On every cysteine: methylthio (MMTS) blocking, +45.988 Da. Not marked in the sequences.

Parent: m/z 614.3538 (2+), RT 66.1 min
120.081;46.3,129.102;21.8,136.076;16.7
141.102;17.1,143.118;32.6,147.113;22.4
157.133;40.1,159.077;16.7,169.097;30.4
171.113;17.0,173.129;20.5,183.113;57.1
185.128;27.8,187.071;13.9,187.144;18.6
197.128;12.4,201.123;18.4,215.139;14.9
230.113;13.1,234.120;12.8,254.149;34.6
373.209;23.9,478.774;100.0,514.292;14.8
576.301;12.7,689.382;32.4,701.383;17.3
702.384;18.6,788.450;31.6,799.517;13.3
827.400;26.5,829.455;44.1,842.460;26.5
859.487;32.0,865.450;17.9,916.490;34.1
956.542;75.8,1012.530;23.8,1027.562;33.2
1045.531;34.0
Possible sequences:
1. VTAPAVLNDISK | 99%
Theoretical neutral mass: 1226.6871 Da
Precursor mass error: +4.9 ppm
Taxon: Rattus norvegicus
Observed mass: 1226.693 Da
Identified fragments: y9++ (478.774), y9+ (956.542), b2-H2O+ (183.113), b3-H2O+ (254.149), internal AV-CO (143.118), y6+ (689.382), y8+ (859.487), y7+ (788.450), internal AP (169.097), y8-NH3+ (842.460), y1+ (147.113), y1-H2O+ (129.102), a2+ (173.129), b2+ (201.123), internal AP-CO (141.102), internal AV (171.113), y10++ (514.292), y5+ (576.301)

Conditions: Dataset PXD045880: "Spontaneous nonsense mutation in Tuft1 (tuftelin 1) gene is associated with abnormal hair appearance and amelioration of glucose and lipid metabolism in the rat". This one is from Rattus norvegicus. Sample conditions: strain: BXH6 recombinant inbred; material: liver; genotype: Tuft1 nonsense mutant. The proteins were cleaved with trypsin. The measurements used Orbitrap Exploris 480 as the mass spectrometer and HCD for fragmentation.